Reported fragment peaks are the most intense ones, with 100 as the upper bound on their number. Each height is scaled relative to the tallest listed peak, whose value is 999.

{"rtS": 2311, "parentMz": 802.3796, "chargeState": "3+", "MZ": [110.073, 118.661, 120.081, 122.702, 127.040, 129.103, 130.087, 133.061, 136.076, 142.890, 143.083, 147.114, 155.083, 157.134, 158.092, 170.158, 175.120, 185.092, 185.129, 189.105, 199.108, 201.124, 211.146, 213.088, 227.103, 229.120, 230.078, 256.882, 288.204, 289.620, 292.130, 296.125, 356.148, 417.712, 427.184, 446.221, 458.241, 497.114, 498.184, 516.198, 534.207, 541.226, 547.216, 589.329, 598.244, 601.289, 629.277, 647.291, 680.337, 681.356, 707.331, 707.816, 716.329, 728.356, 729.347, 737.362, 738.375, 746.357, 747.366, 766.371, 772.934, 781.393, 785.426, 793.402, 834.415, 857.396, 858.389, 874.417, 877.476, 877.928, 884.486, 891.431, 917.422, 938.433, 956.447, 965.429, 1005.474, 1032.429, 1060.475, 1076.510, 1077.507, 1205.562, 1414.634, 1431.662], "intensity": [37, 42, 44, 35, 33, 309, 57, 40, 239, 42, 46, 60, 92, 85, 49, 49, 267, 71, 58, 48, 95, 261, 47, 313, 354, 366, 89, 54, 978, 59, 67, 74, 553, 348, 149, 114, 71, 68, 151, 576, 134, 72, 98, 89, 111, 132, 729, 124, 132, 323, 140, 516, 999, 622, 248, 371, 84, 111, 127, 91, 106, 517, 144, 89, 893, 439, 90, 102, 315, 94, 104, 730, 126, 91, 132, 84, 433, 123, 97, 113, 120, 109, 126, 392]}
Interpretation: [Acetyl]-TSTSDLVEVPEEANGPGGGYDLR (99%)
PTMs: acetylation on the N-terminus | Monoisotopic mass: 2404.1030 Da | Precursor error: +5.8 ppm | Matched intensity: 72% | Backbone bonds with an ion: 13 of 22 | Protein: SH3 and cysteine-rich domain-containing protein (STAC, Q99469) | Position in protein: 228-250 | Protein's organism: Homo sapiens
Annotation:
175.12: y1 +R
288.20: y2 +L
680.34: y6
737.36: y7 +G
834.42: y8 +P
417.71: y8^2+
891.43: y9 +G
446.22: y9^2+
1005.47: y10 +N
1076.51: y11 +A
1205.56: y12 +E
1431.66: y14 +PE
716.33: y14^2+
534.21: b5
647.29: b6 +L
746.36: b7 +V
158.09: y1-17
874.42: y9-17
1414.63: y14-17
707.33: y14-18^2+
707.82: y14-17^2+
213.09: b2-18
516.20: b5-18
629.28: b6-18
728.36: b7-18
857.40: b8-18
956.45: b9-18
155.08: internal-GP
199.11: internal-PE-28
201.12: internal-DL-28
227.10: internal-PE
229.12: internal-DL
356.15: internal-PEE
427.18: internal-PEEA
541.23: internal-PEEAN
547.22: internal-PGGGYD
136.08: imm(Y)
1077.51: y11 isotope

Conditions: The sample was sourced from Homo sapiens. Digestion: trypsin. Acquired with HCD fragmentation.